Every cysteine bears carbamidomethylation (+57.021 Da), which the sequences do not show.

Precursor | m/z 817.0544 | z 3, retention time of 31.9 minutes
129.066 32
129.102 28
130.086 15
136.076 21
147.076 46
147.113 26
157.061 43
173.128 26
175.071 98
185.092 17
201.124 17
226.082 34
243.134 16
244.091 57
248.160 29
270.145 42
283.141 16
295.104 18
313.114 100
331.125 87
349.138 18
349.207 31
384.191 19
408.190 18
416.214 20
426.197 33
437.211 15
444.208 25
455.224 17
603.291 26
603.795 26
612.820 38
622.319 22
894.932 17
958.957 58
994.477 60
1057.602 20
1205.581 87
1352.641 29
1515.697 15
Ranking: {"SSSSIAGATTAYFPKDQDCLTTK": 0.99}
Elemental formula: C104H165N27O39S
Error: -2.7 ppm
Bond coverage: 12 of 22
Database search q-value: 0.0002
Organism: Salmo salar
Residues the ladder does not order: G7-A8, T9-A11, P14-D18, C19-L20
Labelled peaks: b2 at 175.071 | y10 at 1205.581 | b4-H2O at 331.125 | y18^2+ at 994.477 | y17^2+ at 958.957 | b3-H2O at 244.091 | a2 at 147.076 | b2-H2O at 157.061 | int(AG) at 129.066 | y3 at 349.207 | y11 at 1352.641 | y2 at 248.160 | y1-H2O at 129.102 | y10^2+ isotope at 603.795 | y10^2+ at 603.291 | y1 at 147.113 | int(SI-CO) at 173.128 | b5-H2O at 444.208 | y5 at 622.319 | imm Y at 136.076 | int(YFP) at 408.190 | b4 at 349.138 | y15^2+ at 894.932 | int(SI) at 201.124 | y1-NH3 at 130.086 | y12 at 1515.697

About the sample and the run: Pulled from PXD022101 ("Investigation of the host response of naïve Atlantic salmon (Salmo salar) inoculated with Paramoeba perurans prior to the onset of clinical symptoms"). The sample is from Salmo salar. Serum diluted in Tris/SDS buffer, reduced with DTT, FASP clean-up, iodoacetamide alkylation, trypsin digestion, C18 StageTip desalting; 60 min C18 nanoLC gradient, Q Exactive data-dependent top-12 HCD, label-free. Sample conditions: material: blood serum. Protease: trypsin. The peptide ions were fragmented by HCD; the mass spectrometer was Q Exactive.